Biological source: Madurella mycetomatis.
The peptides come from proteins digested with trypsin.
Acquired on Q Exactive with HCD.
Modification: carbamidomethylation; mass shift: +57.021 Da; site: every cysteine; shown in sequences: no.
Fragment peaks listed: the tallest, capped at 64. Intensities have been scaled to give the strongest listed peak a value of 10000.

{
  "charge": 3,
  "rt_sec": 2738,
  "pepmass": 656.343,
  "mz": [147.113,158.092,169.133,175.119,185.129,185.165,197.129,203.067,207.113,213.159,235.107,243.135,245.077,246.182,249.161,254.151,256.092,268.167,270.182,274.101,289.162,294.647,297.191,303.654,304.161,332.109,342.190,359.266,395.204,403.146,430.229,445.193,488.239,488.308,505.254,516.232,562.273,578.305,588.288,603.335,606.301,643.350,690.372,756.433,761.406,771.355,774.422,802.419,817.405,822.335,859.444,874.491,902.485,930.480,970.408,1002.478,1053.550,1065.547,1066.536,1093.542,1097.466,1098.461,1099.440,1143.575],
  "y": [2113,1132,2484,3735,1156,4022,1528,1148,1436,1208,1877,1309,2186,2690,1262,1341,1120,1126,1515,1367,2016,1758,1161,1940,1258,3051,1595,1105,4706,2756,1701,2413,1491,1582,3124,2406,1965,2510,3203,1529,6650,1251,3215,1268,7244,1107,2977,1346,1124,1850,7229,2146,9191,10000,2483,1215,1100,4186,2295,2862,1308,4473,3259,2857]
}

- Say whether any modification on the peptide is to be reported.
  No modification to report.

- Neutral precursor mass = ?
  1966.007 Da, i.e. (m/z − 1.00728) × 3.

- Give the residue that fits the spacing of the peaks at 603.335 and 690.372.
  A gap of 87.037 fits serine (S), residue mass 87.032.

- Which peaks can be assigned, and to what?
  147.113: y1 +K
246.182: y2 +V
359.266: y3 +I
488.308: y4 +E
603.335: y5 +D
690.372: y6 +S
761.406: y7 +A
874.491: y8 +L
342.190: b3 +RGQ
505.254: b4 +Y
606.301: b5 +T
303.654: b5^2
802.419: b7 +PV
859.444: b8 +G
430.229: b8^2
930.480: b9 +A
1093.542: b10 +Y
588.288: b5-H2O
294.647: b5-H2O^2
578.305: a5
774.422: a7
902.485: a9
1065.547: a10
254.151: int. PVG
256.092: int. ASD-H2O
274.101: int. ASD
332.109: int. SDE
403.146: int. ASDE
445.193: int. SDEI

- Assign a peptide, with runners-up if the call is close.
  RGQYTPVGAYLASDEIVK [0.99]

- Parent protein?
  Pyruvate carboxylase (MMYC01_202948, A0A175WCZ7), residues 90 to 107.